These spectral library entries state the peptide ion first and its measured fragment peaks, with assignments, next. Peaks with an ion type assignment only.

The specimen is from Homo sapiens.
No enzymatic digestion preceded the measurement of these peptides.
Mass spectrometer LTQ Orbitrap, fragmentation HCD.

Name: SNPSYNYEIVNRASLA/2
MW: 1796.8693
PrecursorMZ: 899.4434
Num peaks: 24
136.075 510 Y immonium
167.081 154 internal PS-H2O
185.091 385 internal PS
201.122 123 internal SL
202.081 348 b2
330.143 251 internal PSY-H2O
348.153 144 internal PSY
368.155 195 b4-H2O
462.197 279 internal NPSY
517.307 154 y5
625.258 129 internal PSYNY
631.352 387 y6
730.417 686 y7
754.301 149 internal PSYNYE
790.395 143 y14-NH3++
798.902 412 y14++
843.504 542 y8
972.542 795 y9
1135.609 723 y10
1232.629 147 y11-NH3
1249.648 999 y11
1412.711 463 y12
1499.741 287 y13
1596.795 268 y14
Estimated confidence: 0.99

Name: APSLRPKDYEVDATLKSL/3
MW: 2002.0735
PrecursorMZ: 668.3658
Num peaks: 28
132.101 297 y1
136.075 717 Y immonium
141.102 844 a2
169.097 544 b2
201.123 499 y2-H2O
219.133 999 y2
347.228 803 y3
433.246 224 b8++
525.311 551 b5
561.360 259 y5
579.299 519 b10++
628.834 373 b11++
632.395 301 y6
644.683 610 y17+++
686.344 664 b12++
721.864 466 b13++
747.422 705 y7
763.382 852 b14-H2O++
772.389 625 b14++
772.888 649 b14++ isotope
819.926 450 b15-H2O++
828.932 432 b15++
846.492 471 y8
865.488 361 b8
917.998 678 y16++
966.520 236 y17++
975.532 262 y9
1157.588 439 b10
Estimated confidence: 0.99

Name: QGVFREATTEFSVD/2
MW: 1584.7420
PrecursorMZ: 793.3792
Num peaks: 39
120.080 806 F immonium
159.112 410 internal SV-CO
185.091 75 internal TT-H2O
186.086 107 b2
187.107 393 internal SV
203.102 95 internal TT
213.086 75 internal TE-H2O
217.096 126 internal FS-H2O
231.096 151 internal TE
233.112 391 y2
235.106 90 internal FS
285.155 162 b3
320.143 82 y3
486.746 128 b9-H2O++
551.268 444 b10-H2O++
560.273 241 b10++
624.800 187 b11-H2O++
668.316 272 b12-H2O++
677.323 82 b12++
700.339 94 b6-NH3
771.376 181 b7-NH3
788.400 206 b7
871.430 77 b8-H2O
872.422 202 b8-NH3
889.448 196 b8
972.488 103 b9-H2O
973.474 240 b9-NH3
990.498 257 b9
1091.540 181 a10
1101.527 112 b10-H2O
1102.512 424 b10-NH3
1119.537 999 b10
1238.607 118 a11
1249.583 94 b11-NH3
1266.603 262 b11
1301.598 88 y11
1325.642 108 a12
1335.625 343 b12-H2O
1353.635 293 b12
Estimated confidence: 0.99

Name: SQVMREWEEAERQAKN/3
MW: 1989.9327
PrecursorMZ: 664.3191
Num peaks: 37
133.060 543 y1
159.091 114 W immonium
199.071 82 b2-NH3
200.139 64 internal AK
216.097 841 b2
261.155 117 y2
315.165 140 b3
408.718 77 y7++
473.238 68 y8++
484.297 63 internal RQAK
523.739 84 b8++
588.261 52 b9++
616.350 78 y5
658.311 109 parent-H2O+++
658.642 569 parent-NH3+++
731.348 168 b6
745.396 96 y6
764.858 69 y12-NH3++
766.346 98 b12++
773.367 236 y12++
799.406 72 y7-NH3
830.379 374 b13++
838.891 267 y13++
839.392 300 y13++ isotope
857.387 58 b14-NH3++
865.897 432 b14++
879.913 407 y14-NH3++
888.425 631 y14++
917.422 162 b7
921.437 75 b15-NH3++
928.447 81 y8-NH3
929.944 999 b15++
943.943 55 y15-NH3++
945.471 140 y8
1046.468 212 b8
1074.512 74 y9
1175.510 102 b9
Estimated confidence: 0.99

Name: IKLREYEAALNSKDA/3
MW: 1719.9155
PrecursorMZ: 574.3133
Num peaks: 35
136.075 274 Y immonium
205.081 209 y2
216.133 388 internal SK
228.133 123 internal LN
242.185 133 b2
330.176 149 internal NSK
333.175 337 y3
420.207 432 y4
445.202 188 internal NSKD
466.761 405 b7++
502.280 669 b8++
517.222 119 y5-NH3
534.250 982 y5
536.617 141 y14+++
537.798 895 b9++
568.636 116 parent-NH3+++
594.341 235 b10++
629.323 153 y6-H2O
647.333 703 y6
651.361 172 b11++
694.881 158 b12++
700.362 135 y7-H2O
718.370 471 y7
731.863 141 y13-NH3++
740.372 999 y13++
789.406 364 y8
795.909 157 y14-NH3++
803.477 123 b6
804.417 652 y14++
918.457 125 y9
932.516 396 b7
1003.553 365 b8
1046.596 112 a9
1074.589 682 b9
1187.678 152 b10
Estimated confidence: 0.99